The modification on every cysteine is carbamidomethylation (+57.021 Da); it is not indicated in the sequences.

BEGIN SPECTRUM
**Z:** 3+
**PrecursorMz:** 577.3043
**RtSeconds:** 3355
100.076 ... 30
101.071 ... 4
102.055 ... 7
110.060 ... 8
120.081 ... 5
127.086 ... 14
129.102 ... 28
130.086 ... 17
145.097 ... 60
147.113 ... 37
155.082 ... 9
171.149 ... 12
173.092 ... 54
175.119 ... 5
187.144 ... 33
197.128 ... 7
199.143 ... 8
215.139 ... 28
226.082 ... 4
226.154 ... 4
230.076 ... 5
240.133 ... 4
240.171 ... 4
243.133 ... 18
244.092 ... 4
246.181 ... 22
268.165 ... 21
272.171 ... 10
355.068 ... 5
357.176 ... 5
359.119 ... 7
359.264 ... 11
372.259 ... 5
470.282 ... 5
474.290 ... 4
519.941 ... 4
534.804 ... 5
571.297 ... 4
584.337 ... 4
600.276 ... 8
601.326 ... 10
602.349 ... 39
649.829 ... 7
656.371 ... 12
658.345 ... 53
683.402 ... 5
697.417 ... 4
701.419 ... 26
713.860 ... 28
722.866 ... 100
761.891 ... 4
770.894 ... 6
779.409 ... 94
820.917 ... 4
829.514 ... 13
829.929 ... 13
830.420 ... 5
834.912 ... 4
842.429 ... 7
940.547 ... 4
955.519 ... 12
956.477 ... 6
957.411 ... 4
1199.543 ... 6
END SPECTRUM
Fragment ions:
147.113,y1
246.181,y2
359.264,y3
474.290,y4
602.349,y6
701.419,y7
829.514,y8
601.326,y11++
658.345,y12++
722.866,y13++
779.409,y14++
519.941,y14+++
829.929,y15++
173.092,b2
129.102,y1-H2O
130.086,y1-NH3
584.337,y6-H2O
683.402,y7-H2O
940.547,y9-NH3
470.282,y9-H2O++
534.804,y10-H2O++
649.829,y12-NH3++
713.860,y13-H2O++
770.894,y14-NH3++
155.082,b2-H2O
268.165,b3-H2O
145.097,a2
571.297,precursor-H2O+++
187.144,internal-TL-CO
197.128,internal-TL-H2O
215.139,internal-TL
226.082,internal-EN-H2O
230.076,internal-ND
243.133,internal-LE
244.092,internal-EN
357.176,internal-LEN
359.119,internal-END
101.071,Imm-Q
102.055,Imm-E
Proposed peptide: ATLENDEQKVGADIVK - 99%
Mods: none
Chemical formula: C73H124N20O28
Calculated monoisotopic mass: 1728.8894 Da
Bond coverage: 12 of 15
From protein: RuBisCO large subunit-binding protein subunit beta, chloroplastic (AXG93_3040s1370, A0A176VZV5)
Position in protein: 498-513
Species: Marchantia polymorpha
Measured neutral mass: 1728.891 Da
Order not fixed by the main ion series: D6-Q8, G11-A12

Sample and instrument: Sample organism: Marchantia polymorpha. Sample conditions: run type: fraction series; material: thallus with rhizoids; pooled conditions: Tak-1, Tak-2, Mpfer-1, Mpmri-1; extract: strong cation exchange fractionation; fraction: SCX fraction 6. Digestion protease: trypsin. Mass spectrometer: Q Exactive Plus. Fragmentation method: HCD.